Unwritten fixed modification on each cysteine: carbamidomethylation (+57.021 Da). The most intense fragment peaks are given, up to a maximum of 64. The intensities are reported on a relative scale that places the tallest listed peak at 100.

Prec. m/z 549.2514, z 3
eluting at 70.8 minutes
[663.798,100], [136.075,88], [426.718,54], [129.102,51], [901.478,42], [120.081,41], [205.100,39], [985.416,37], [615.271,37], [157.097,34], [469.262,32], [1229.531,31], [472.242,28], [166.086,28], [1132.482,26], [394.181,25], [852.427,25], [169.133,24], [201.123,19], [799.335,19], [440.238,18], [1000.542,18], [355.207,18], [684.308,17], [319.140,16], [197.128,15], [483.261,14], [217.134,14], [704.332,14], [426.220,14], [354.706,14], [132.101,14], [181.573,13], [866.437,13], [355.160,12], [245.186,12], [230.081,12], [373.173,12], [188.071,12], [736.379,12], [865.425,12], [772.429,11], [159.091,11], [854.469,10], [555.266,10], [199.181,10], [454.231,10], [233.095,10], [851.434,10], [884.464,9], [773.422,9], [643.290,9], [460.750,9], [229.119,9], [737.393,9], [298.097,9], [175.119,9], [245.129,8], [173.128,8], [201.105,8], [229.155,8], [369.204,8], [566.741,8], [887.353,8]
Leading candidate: VGYPPFWDEDQHR
Assignment confidence: confident
Theoretical neutral mass: 1644.7321 Da
Mass error: +0.2 ppm
Intensity explained: 44%
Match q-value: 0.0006
Residues the ladder does not order: V1-G2, Q11-H12
Peak identities:
m/z 175.119: y1
m/z 440.238: y3
m/z 555.266: y4
m/z 684.308: y5
m/z 799.335: y6
m/z 985.416: y7
m/z 1132.482: y8
m/z 566.741: y8(2+)
m/z 1229.531: y9
m/z 615.271: y9(2+)
m/z 663.798: y10(2+)
m/z 157.097: b2
m/z 129.102: a2
m/z 217.134: int(PF-CO)
m/z 245.129: int(PF)
m/z 643.290: int(PPFWD)
m/z 120.081: imm(F)
m/z 136.075: imm(Y)
m/z 159.091: imm(W)

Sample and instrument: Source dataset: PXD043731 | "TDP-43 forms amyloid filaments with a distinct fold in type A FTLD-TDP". The sample was prepared from Homo sapiens. Protease for the digest: chymotrypsin. Fragmentation was carried out by HCD, with Orbitrap Eclipse as the instrument.